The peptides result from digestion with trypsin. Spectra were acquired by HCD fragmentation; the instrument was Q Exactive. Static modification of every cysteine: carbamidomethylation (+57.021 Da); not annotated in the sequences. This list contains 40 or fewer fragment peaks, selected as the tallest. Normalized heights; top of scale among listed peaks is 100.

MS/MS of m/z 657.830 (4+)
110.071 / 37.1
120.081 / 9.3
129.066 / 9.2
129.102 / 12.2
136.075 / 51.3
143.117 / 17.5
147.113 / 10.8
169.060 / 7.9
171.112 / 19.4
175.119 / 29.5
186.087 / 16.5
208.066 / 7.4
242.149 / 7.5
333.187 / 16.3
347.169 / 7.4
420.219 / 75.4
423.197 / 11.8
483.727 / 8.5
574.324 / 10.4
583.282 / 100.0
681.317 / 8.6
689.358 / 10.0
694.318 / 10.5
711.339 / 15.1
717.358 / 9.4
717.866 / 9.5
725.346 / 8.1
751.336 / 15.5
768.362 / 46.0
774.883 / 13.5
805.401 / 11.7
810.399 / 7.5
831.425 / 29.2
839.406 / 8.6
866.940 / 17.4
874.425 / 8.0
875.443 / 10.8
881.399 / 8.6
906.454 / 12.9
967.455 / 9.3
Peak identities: 110.07 immonium H | 120.08 immonium F | 136.08 immonium Y | 143.12 a2 | 171.11 b2 | 175.12 y1 | 186.09 internal QG | 242.15 internal LQ | 333.19 y3 | 347.17 y6-18^2 | 420.22 y4 | 423.20 internal HGLD | 583.28 y5 | 694.32 y6-17 | 711.34 y6 | 717.36 b13^2 | 751.34 y7-17 | 768.36 y7 | 831.43 b15^2 | 866.94 b16^2 | 967.46 y9
Ranking:
* LGLQNTHFQTVHGLDAQGQYSSAR: fairly high
Modifications: none
Molecular formula: C113H174N36O37
Share of listed intensity explained: 75%
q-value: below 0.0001
Residues the ladder does not order: L1-G2, L3-G13, L14-D15, S22-A23